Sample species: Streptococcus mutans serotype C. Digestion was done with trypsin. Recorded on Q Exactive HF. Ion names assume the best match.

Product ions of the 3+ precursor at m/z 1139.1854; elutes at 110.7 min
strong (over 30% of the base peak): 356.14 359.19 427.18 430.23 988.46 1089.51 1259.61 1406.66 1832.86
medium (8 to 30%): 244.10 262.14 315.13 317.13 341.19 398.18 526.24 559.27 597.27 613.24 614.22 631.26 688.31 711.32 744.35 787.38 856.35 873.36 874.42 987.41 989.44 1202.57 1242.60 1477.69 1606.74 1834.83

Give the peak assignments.
1259.61 → y12
1089.51 → y10
359.19 → y3
1832.86 → y17
430.23 → y4
1406.66 → y13
356.14 → int(PEE)
427.18 → int(APEE)
988.46 → y9
614.22 → b6-NH3
631.26 → b6
398.18 → int(NPW)
526.24 → int(PWNQ)
874.42 → y8
597.27 → int(PWNQA)
688.31 → y6
559.27 → y5
1606.74 → y15
262.14 → y2
856.35 → b8-NH3
787.38 → y7
317.13 → int(C[+57.0215]GV)
987.41 → b9
341.19 → y3-H2O
1242.60 → y12-NH3
873.36 → b8
613.24 → b6-H2O
315.13 → b3

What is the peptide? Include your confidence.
{"ANEC[+57.0215]GVLENPWNQAPEEAFGITNSVEEAPDK": "high"}

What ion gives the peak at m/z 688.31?
You are looking at y6 at m/z 688.31, which corresponds to the last 6 residues (EEAPDK), charge 1+.

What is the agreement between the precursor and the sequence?
Expected m/z 1139.1843; deviation +1.0 ppm.